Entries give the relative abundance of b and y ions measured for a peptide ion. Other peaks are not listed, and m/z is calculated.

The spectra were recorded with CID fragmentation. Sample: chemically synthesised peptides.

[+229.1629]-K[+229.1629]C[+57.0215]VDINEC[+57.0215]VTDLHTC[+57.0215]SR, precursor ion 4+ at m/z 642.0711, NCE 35
262.151 1 y2
330.648 10 y5++
374.233 3 b2++
387.190 16 y6++
422.182 9 y3
423.767 6 b3++
444.703 1 y7++
459.868 1 y11+++
481.281 30 b4++
495.227 9 y8++
523.229 36 y4
535.577 4 y13+++
537.823 19 b5++
544.761 3 y9++
573.919 2 y14+++
587.428 6 b1
594.844 32 b6++
606.942 8 y15+++
624.777 16 y10++
659.365 37 b7++
660.288 40 y5
681.685 10 b13+++
689.298 3 y11++
715.368 10 b14+++
739.381 48 b8++
746.319 3 y12++
747.459 3 b2
768.711 2 b15+++
773.372 11 y6
788.915 23 b9++
797.722 8 b16+++
802.861 2 y13++
839.439 5 b10++
846.527 2 b3
860.375 3 y14++
888.399 25 y7
896.952 100 b11++
909.909 1 y15++
953.494 19 b12++
961.554 2 b4
989.447 14 y8
989.924 9 y16++
1074.638 1 b5
1088.515 3 y9

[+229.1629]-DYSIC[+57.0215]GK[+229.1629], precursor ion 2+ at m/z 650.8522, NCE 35
345.197 85 b1
376.276 17 y1
433.297 41 y2
508.260 35 b2
593.328 100 y3
595.292 64 b3
706.412 40 y4
708.377 39 b4
793.444 70 y5
868.407 21 b5
925.429 9 b6
956.507 82 y6

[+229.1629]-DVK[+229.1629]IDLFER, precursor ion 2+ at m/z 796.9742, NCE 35
345.197 6 b1
444.266 2 b2
451.230 2 y3
457.807 1 b4++
515.321 16 b5++
564.314 92 y4
571.863 4 b6++
575.345 2 y7++
624.879 100 y8++
645.397 4 b7++
679.341 4 y5
709.918 16 b8++
801.523 3 b3
914.608 4 b4
1029.635 78 b5
1142.719 2 b6
1149.683 3 y7
1248.751 4 y8
1289.787 2 b7
1418.830 14 b8